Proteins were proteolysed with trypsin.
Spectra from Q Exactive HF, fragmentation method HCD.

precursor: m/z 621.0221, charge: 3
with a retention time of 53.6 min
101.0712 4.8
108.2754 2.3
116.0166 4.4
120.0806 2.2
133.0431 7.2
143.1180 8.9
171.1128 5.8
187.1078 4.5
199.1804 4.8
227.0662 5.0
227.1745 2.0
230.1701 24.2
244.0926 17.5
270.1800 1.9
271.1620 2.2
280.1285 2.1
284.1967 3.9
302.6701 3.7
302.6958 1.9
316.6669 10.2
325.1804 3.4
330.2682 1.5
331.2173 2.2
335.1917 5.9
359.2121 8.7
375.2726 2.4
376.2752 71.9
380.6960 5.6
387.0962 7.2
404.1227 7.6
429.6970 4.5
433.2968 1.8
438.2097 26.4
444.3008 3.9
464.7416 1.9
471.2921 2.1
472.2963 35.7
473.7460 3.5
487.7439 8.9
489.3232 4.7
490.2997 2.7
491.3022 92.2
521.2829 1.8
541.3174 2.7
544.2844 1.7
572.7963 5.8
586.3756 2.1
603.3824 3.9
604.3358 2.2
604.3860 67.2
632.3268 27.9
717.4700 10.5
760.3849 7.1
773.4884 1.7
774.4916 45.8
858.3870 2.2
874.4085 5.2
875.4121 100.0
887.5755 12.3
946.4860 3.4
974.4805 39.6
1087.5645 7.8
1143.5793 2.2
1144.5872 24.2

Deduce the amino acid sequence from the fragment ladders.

The neutral mass is 1860.044 Da for the 3+ precursor at m/z 621.0221.

y ladder, starting at 19.018 for water plus a proton, read from the C-terminus:
y1 376.2752: +357.2574 = K(+229.16)
y2 491.3022: +115.0270 = D
y3 604.3860: +113.0838 = L/I
y4 717.4700: +113.0840 = L/I
y5 774.4916: +57.0216 = G
y6 887.5755: +113.0839 = L/I
From the final y ion to the full peptide (MH+): 973.48 = a gap that this step does not resolve

The b series goes from the N-terminus, and its starting value is a proton (1.007):
b1 359.2121: +358.2048 = E with the terminal +229.16
b2 472.2963: +113.0842 = L/I
b3 632.3268: +160.0305 = C(+57.02)
b4 760.3849: +128.0581 = Q
b5 875.4121: +115.0272 = D
b6 974.4805: +99.0684 = V
b7 1087.5645: +113.0840 = L/I
b8 1144.5872: +57.0227 = G

The match is the peptide [TMT6plex]-EIC[Carbamidomethyl]QDVLGLLDK[TMT6plex]. Its calculated mass is 1860.043 Da. These steps cannot tell L from I.

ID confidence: confident
Annotation:
ion	m/z
imm(Q)	101.0712
imm(C(cam))	133.0431
internal-LG-CO	143.1180
internal-LG	171.1128
internal-LL-CO	199.1804
internal-LL	227.1745
intact tag	230.1701
internal-QD	244.0926
internal-VLG	270.1800
internal-LGL	284.1967
y3++	302.6958
a1	331.2173
b1	359.2121
y1	376.2752
internal-C[Carbamidomethyl]QD	404.1227
a2	444.3008
b2	472.2963
y2	491.3022
y3-H2O	586.3756
a3	604.3358
y3	604.3860
b3	632.3268
y4	717.4700
b4	760.3849
y5	774.4916
b5-NH3	858.3870
b5	875.4121
y6	887.5755
a6	946.4860
b6	974.4805
b7	1087.5645
b8	1144.5872